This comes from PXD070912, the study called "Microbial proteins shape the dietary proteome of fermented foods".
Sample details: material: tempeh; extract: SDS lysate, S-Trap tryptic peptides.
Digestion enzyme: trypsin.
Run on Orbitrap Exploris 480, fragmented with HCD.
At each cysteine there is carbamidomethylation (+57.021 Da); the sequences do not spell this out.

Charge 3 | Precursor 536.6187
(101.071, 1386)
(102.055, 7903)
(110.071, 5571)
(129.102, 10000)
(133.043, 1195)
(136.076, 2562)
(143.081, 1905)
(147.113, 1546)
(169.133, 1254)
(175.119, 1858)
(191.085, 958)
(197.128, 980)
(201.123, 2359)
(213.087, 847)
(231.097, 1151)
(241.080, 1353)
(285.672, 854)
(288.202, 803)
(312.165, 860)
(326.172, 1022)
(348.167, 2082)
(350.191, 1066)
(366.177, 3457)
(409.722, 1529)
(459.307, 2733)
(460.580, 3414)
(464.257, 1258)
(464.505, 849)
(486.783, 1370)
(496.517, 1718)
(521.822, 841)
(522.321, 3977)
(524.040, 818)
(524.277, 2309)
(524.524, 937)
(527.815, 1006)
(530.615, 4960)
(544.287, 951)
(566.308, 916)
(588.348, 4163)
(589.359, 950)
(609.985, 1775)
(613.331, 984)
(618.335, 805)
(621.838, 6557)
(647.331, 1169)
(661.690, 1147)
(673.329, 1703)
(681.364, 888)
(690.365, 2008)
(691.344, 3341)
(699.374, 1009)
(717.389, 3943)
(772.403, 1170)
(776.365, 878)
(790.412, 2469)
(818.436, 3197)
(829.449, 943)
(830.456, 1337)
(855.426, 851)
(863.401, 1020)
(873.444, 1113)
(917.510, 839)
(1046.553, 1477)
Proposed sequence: EVHPVEVTEEGVRK (almost certain, 99%)
Elemental formula: C69H114N20O24
Bonds covered: 9 of 13
Precursor neutral mass: 1606.834 Da
Labelled peaks: 147.113 [y1], 459.307 [y4], 588.348 [y5], 717.389 [y6], 818.436 [y7], 409.722 [y7++], 917.510 [y8], 1046.553 [y9], 621.838 [y11++], 690.365 [y12++], 460.580 [y12+++], 366.177 [b3], 691.344 [b6], 790.412 [b7], 129.102 [y1-H2O], 285.672 [y5-H2O++], 699.374 [y6-H2O], 350.191 [y6-H2O++], 613.331 [y11-NH3++], 681.364 [y12-H2O++], 348.167 [b3-H2O], 544.287 [b5-H2O], 673.329 [b6-H2O], 772.403 [b7-H2O], 873.444 [b8-H2O], 102.055 [a1], 201.123 [a2], 530.615 [prec-H2O+++], 169.133 [int PV-CO], 197.128 [int PV], 213.087 [int TE-H2O], 231.097 [int TE], 326.172 [int PVE], 110.071 [imm(H)]